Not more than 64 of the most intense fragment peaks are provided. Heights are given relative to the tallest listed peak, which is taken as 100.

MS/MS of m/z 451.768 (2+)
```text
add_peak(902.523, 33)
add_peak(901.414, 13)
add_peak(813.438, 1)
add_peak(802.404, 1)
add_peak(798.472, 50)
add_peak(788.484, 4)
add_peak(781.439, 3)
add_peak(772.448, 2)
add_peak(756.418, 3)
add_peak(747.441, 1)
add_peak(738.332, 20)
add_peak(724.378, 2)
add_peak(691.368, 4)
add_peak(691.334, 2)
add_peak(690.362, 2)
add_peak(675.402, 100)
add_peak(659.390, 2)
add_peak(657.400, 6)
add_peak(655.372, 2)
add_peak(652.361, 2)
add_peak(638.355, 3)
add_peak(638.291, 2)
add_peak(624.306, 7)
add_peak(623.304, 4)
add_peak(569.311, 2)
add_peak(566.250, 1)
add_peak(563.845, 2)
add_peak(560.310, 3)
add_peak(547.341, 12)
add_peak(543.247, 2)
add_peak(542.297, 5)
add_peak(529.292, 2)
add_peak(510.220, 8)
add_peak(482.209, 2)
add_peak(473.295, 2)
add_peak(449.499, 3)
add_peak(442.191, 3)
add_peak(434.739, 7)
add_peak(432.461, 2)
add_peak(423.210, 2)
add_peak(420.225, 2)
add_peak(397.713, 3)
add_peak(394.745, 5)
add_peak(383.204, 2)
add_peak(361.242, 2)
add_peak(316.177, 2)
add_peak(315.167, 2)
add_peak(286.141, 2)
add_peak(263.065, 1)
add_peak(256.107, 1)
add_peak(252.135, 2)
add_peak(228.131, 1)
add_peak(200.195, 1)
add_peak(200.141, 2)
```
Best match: NIQK(cm)ITK (75%)
Observed mass: 901.521 Da
Fragment assignments:
```text
add_peak(902.523, 33) [precursor]
add_peak(901.414, 13) [?]
add_peak(813.438, 1) [?]
add_peak(802.404, 1) [?]
add_peak(798.472, 50) [?]
add_peak(788.484, 4) [y6]
add_peak(781.439, 3) [?]
add_peak(772.448, 2) [?]
add_peak(756.418, 3) [b6]
add_peak(747.441, 1) [?]
add_peak(738.332, 20) [?]
add_peak(724.378, 2) [?]
add_peak(691.368, 4) [?]
add_peak(691.334, 2) [?]
add_peak(690.362, 2) [?]
add_peak(675.402, 100) [y5]
add_peak(659.390, 2) [?]
add_peak(657.400, 6) [?]
add_peak(655.372, 2) [b5]
add_peak(652.361, 2) [?]
add_peak(638.355, 3) [?]
add_peak(638.291, 2) [?]
add_peak(624.306, 7) [?]
add_peak(623.304, 4) [?]
add_peak(569.311, 2) [?]
add_peak(566.250, 1) [?]
add_peak(563.845, 2) [?]
add_peak(560.310, 3) [?]
add_peak(547.341, 12) [y4]
add_peak(543.247, 2) [?]
add_peak(542.297, 5) [?]
add_peak(529.292, 2) [int(QK(cm)IT)]
add_peak(510.220, 8) [?]
add_peak(482.209, 2) [?]
add_peak(473.295, 2) [?]
add_peak(449.499, 3) [?]
add_peak(442.191, 3) [?]
add_peak(434.739, 7) [?]
add_peak(432.461, 2) [?]
add_peak(423.210, 2) [?]
add_peak(420.225, 2) [?]
add_peak(397.713, 3) [?]
add_peak(394.745, 5) [y6²⁺]
add_peak(383.204, 2) [?]
add_peak(361.242, 2) [y3]
add_peak(316.177, 2) [?]
add_peak(315.167, 2) [int(QK(cm))]
add_peak(286.141, 2) [?]
add_peak(263.065, 1) [?]
add_peak(256.107, 1) [?]
add_peak(252.135, 2) [?]
add_peak(228.131, 1) [b2]
add_peak(200.195, 1) [?]
add_peak(200.141, 2) [a2]
```

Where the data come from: The sample was taken from Mus musculus. Sample conditions: material: kidney. The proteins were cleaved with trypsin. MS instrument: timsTOF Pro. Multiply charged fragments may be listed at their singly charged m/z, since the data were charge-deconvoluted.